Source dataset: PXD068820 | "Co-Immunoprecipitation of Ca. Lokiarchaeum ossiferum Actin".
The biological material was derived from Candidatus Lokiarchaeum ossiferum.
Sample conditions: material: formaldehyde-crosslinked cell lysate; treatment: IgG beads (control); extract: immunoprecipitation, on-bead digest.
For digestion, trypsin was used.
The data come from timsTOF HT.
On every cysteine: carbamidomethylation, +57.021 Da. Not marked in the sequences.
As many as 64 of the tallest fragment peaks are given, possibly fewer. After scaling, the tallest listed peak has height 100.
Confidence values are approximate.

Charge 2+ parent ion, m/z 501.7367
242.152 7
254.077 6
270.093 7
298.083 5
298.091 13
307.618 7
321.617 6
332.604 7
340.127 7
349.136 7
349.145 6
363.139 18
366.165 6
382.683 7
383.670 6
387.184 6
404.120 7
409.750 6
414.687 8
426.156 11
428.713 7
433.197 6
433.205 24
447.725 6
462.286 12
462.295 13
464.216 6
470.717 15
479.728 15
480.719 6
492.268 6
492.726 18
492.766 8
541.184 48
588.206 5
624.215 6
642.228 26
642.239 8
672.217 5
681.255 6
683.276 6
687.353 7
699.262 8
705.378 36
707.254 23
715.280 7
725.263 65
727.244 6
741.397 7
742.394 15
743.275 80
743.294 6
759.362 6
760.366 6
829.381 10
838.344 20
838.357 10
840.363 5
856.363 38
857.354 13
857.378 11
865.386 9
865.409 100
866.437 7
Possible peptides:
* HCQDTTIK (99%)
Elemental formula: C40H67N13O15S
Calculated mass: 1001.4600 Da
Error: -1.2 ppm
Share of listed intensity explained: 59%
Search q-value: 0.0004
Order not shown by the fragments: none
Fragment annotation: 865.409 -> y7, 743.275 -> b6, 725.263 -> b6-18, 541.184 -> b4, 856.363 -> b7, 705.378 -> y6, 642.228 -> b5, 433.205 -> y7^2+, 363.139 -> b6-18^2+, 492.726 -> precursor-18^2+, 298.091 -> b2, 462.295 -> y4, 426.156 -> b3, 838.357 -> b7-18, 715.280 -> a6, 404.120 -> int CQD, 624.215 -> b5-18, 321.617 -> b5^2+